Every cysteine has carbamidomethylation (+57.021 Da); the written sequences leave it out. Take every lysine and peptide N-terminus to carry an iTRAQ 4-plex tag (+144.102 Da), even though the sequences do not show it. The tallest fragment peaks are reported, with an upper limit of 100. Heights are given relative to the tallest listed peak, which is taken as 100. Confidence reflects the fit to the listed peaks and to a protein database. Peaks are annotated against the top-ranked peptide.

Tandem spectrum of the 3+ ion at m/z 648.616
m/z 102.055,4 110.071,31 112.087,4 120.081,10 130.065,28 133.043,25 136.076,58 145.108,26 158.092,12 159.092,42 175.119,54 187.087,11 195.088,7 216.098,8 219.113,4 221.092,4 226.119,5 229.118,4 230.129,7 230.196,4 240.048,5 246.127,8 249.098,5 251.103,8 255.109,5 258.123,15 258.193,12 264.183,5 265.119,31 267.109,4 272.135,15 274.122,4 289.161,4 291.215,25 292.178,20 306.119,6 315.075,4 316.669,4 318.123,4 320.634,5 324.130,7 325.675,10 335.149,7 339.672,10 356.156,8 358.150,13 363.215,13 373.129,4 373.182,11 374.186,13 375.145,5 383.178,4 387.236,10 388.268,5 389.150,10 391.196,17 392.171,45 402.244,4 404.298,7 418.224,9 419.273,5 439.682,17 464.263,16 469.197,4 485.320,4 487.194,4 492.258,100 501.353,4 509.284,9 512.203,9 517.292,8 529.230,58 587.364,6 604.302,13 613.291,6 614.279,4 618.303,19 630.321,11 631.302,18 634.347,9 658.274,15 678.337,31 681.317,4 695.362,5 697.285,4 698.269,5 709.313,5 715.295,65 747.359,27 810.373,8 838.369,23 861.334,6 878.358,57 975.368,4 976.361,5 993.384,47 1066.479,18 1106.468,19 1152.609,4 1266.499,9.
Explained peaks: 175.119 y1 | 335.149 y2 | 392.171 y3 | 529.230 y4 | 265.119 y4++ | 658.274 y5 | 715.295 y6 | 358.150 y6++ | 878.358 y7 | 439.682 y7++ | 993.384 y8 | 1106.468 y9 | 1266.499 y10 | 292.178 b1 | 363.215 b2 | 492.258 b3 | 678.337 b4 | 838.369 b5 | 1066.479 b7 | 158.092 y1-NH3 | 318.123 y2-NH3 | 375.145 y3-NH3 | 512.203 y4-NH3 | 320.634 y5-H2O++ | 697.285 y6-H2O | 698.269 y6-NH3 | 861.334 y7-NH3 | 975.368 y8-H2O | 976.361 y8-NH3 | 264.183 a1 | 464.263 a3 | 810.373 a5 | 195.088 int HG | 221.092 int YG | 229.118 int LD | 246.127 int CL-CO | 249.098 int EH-H2O | 267.109 int EH | 274.122 int CL | 306.119 int GEH-H2O | 324.130 int GEH | 389.150 int CLD | 487.194 int YGEH | 102.055 E immonium | 110.071 H immonium | 112.087 R-NH3 immonium | 120.081 F immonium | 133.043 C(cam) immonium | 136.076 Y immonium | 159.092 W immonium | 145.108 intact tag
Suggested sequence: FAEWCLDYGEHGCR (99%)
Modifications: only the fixed ones
Elemental formula: C82[13C]3H118N23[15N]O25S2
Calculated mass: 1942.8212 Da
Cleavages seen: 13 of 13
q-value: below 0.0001
Protein: Glutathione S-transferase LANCL1 (Lancl1, O89112)
Location: 351-364
Organism: Mus musculus
Precursor neutral mass: 1942.826 Da
Order not fixed by the main ion series: none

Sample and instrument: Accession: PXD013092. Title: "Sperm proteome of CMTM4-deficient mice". The biological source of the sample is Mus musculus. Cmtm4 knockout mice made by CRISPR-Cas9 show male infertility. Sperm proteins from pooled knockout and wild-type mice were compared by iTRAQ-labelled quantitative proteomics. Conditions of this sample: material: sperm; itraq mix: Cmtm4 knockout and wild type. For digestion, trypsin was used. Source instrument: Q Exactive.